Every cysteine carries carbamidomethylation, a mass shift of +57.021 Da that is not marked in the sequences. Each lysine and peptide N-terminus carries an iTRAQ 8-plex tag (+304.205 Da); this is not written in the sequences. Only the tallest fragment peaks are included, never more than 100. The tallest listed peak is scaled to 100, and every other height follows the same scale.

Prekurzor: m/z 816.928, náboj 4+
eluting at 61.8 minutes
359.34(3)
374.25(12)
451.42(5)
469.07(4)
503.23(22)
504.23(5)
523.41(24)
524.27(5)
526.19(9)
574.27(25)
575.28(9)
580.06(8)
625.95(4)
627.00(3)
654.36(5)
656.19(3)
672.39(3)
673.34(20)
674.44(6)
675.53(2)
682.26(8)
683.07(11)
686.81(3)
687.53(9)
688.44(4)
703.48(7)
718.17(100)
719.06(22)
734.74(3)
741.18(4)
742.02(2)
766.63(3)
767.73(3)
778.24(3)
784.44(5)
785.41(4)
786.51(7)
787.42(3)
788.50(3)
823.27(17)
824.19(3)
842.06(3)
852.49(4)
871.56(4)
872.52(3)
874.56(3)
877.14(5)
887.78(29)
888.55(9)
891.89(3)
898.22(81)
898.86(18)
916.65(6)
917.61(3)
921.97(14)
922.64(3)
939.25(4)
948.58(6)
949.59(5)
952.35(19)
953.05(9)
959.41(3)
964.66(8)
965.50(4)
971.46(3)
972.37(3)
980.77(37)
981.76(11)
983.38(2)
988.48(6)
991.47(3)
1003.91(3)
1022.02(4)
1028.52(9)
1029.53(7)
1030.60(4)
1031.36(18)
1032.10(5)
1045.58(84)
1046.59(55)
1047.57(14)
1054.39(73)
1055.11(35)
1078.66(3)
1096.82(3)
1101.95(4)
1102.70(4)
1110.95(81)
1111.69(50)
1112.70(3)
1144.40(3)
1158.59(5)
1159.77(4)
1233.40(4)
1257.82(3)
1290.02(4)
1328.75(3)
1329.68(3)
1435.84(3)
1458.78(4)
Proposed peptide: M(+15.99)TLADIERIAPLEEGM(+15.99)LPFNLAEAQR (confidence 0.99)
Formula: C135[13C]7H234N37[15N]O45S2 | Bonds covered: 13 of 25 | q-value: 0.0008 | Protein: Electrogenic aspartate/glutamate antiporter SLC25A13, mitochondrial (Slc25a13, F1LZW6) | Residues: 285-310
Peak identities: 374.25 = y_3, 503.23 = y_4, 574.27 = y_5, 687.53 = y_6, 948.58 = y_8, 1045.58 = y_9, 523.41 = y_9^2+, 1158.59 = y_10, 852.49 = b_5, 718.17 = b_10^2+, 823.27 = b_12^2+, 887.78 = b_13^2+, 952.35 = b_14^2+, 980.77 = b_15^2+, 1054.39 = b_16^2+, 1110.95 = b_17^2+, 1028.52 = y_9-17, 682.26 = b_9^2+ or y_12^2+, 504.23 = y_4 13C, 575.28 = y_5 13C, 688.44 = y_6 13C, 1029.53 = y_9-17 13C, 1046.59 = y_9 13C, 1159.77 = y_10 13C

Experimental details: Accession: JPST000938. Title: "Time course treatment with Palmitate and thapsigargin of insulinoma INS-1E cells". Biological source: Rattus rattus. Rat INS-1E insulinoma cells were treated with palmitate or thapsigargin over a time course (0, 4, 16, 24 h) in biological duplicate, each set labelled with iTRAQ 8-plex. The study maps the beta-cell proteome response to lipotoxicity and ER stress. Sample conditions: material: INS-1E insulinoma cells; strain: INS-1E. Proteolytic enzyme: trypsin. Measured on LTQ Orbitrap Velos (CID). Expect fragment mass errors of up to 0.5 m/z.